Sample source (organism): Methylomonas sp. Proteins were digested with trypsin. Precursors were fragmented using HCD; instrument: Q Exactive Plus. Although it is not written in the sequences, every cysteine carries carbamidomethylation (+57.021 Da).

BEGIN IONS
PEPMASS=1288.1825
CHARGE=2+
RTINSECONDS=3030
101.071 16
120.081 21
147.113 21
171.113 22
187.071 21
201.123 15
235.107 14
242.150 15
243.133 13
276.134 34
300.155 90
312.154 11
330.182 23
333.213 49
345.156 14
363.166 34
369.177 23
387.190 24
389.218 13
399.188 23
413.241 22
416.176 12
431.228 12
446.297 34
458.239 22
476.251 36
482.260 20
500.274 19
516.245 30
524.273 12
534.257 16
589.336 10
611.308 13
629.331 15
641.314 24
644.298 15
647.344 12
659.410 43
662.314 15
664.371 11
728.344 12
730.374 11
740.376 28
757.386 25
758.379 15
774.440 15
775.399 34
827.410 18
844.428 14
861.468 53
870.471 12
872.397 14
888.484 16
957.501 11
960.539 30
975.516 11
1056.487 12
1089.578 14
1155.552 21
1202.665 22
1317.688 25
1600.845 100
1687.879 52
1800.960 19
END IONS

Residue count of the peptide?
The peptide is 24 residues long.

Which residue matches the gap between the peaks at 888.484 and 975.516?
That is a gap of 87.032, so it matches serine (S) (residue mass 87.032).

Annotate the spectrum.
147.113 y1 +K, 333.213 y3 +SV, 446.297 y4 +I, 659.410 y6 +NV, 774.440 y7 +D, 861.468 y8 +S, 960.539 y9 +V, 1089.578 y10 +E, 1202.665 y11 +L, 1317.688 y12 +D, 1600.845 y15 +PSV, 1687.879 y16 +S, 1800.960 y17 +L, 171.113 b2 +LG, 300.155 b3 +E, 413.241 b4 +L, 500.274 b5 +S, 647.344 b6 +F, 775.399 b7 +Q, 888.484 b8 +L, 975.516 b9 +S, 482.260 b5-18, 629.331 b6-18, 757.386 b7-18, 758.379 b7-17, 870.471 b8-18, 957.501 b9-18, 187.071 internal GE, 201.123 internal LS, 235.107 internal SF, 242.150 internal QL, 243.133 internal EL, 276.134 internal FQ, 345.156 internal SFQ-18, 363.166 internal SFQ, 387.190 internal GELS, 389.218 internal FQL, 399.188 internal PSVD, 416.176 internal VSDN, 476.251 internal LSFQ, 641.314 internal PSVDLE, 101.071 Imm-Q, 120.081 Imm-F

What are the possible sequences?
LGELSFQLSPSVDLEVSDNVISVK - 99%

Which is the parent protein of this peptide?
Large ribosomal subunit protein uL6 (rplF, A0A291INQ8, Methylomonas koyamae), residues 30 to 53.

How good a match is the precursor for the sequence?
Calc. m/z 1288.1787, error +2.9 ppm.

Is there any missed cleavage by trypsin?
None were missed.